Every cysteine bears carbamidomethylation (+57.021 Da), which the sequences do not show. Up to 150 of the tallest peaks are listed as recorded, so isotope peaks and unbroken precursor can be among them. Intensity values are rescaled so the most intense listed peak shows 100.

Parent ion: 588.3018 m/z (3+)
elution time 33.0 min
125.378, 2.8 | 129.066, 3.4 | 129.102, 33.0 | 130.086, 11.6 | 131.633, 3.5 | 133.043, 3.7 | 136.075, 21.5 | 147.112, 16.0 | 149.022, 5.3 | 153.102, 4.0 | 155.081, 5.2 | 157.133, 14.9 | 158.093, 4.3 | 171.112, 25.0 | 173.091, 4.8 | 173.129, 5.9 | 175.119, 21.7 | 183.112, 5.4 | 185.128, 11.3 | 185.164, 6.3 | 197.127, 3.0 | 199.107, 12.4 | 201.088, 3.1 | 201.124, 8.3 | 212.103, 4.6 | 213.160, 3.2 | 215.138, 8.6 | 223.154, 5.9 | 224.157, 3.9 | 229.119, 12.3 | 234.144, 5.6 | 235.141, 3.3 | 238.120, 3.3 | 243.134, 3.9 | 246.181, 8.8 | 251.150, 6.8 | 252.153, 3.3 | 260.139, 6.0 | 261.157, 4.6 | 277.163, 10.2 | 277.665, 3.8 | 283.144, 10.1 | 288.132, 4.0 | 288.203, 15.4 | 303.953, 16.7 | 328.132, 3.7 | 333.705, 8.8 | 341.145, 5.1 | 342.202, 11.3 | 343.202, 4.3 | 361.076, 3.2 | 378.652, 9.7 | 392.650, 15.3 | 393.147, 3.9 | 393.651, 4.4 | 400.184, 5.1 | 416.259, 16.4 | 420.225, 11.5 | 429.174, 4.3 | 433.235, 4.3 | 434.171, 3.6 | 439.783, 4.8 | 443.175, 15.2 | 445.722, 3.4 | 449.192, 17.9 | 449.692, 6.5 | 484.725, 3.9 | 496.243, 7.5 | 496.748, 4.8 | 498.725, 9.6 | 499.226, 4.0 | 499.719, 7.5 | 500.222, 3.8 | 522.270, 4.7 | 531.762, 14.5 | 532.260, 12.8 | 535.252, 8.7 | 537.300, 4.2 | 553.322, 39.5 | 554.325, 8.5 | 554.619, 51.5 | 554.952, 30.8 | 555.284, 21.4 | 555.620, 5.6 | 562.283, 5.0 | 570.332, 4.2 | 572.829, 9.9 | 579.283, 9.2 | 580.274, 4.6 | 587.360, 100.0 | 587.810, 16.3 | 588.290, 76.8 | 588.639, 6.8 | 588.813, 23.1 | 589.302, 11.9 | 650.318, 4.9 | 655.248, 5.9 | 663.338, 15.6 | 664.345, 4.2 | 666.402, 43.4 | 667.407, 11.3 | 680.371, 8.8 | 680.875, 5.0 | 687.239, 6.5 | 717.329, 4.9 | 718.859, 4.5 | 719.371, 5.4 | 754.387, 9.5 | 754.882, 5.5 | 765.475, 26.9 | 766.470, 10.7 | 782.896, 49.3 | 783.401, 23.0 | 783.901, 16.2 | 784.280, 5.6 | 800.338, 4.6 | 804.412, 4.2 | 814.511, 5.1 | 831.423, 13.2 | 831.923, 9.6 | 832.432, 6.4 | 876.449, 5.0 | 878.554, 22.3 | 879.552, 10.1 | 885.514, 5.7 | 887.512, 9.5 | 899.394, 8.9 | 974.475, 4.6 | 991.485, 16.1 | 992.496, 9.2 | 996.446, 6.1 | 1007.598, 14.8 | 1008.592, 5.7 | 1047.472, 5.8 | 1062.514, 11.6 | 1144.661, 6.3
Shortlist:
  TPGAM(diox)EHELVLHQLR | probable
Modifications: dioxidation on M5
Theoretical neutral mass: 1761.8832 Da
Precursor mass error: +0.2 ppm
Share of listed intensity explained: 42%
Neutral mass: 1761.884 Da
Order taken from the database: A4-E6
Peak assignments: 175.119 = y1 | 288.203 = y2 | 416.259 = y3 | 553.322 = y4 | 277.163 = y4^2+ | 666.402 = y5 | 333.705 = y5^2+ | 765.475 = y6 | 878.554 = y7 | 439.783 = y7^2+ | 1007.598 = y8 | 1144.661 = y9 | 572.829 = y9^2+ | 754.387 = y12^2+ | 782.896 = y13^2+ | 522.270 = y13^3+ | 831.423 = y14^2+ | 554.619 = y14^3+ | 199.107 = b2 | 378.652 = b7^2+ | 443.175 = b8^2+ | 499.719 = b9^2+ | 158.093 = y1-17 | 238.120 = b3-18 | 434.171 = b8-18^2+ | 171.112 = a2 | 342.202 = internal ELV | 655.248 = internal PGAM(diox)EH | 277.665 = y4^2+ M+1 | 343.202 = internal ELV M+1 | 500.222 = b9^2+ M+1 | 554.325 = y4 M+1 | 554.952 = y14^3+ M+1 | 555.284 = y14^3+ M+2 | 555.620 = y14^3+ M+3 | 667.407 = y5 M+1 | 754.882 = y12^2+ M+1 | 783.401 = y13^2+ M+1 | 783.901 = y13^2+ M+2 | 831.923 = y14^2+ M+1 | 832.432 = y14^2+ M+2 | 879.552 = y7 M+1 | 1008.592 = y8 M+1

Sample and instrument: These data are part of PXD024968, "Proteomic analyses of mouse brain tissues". This sample is of Mus musculus origin. Digestion of the proteins employed trypsin. MS2 spectra: HCD, acquired on Q Exactive HF.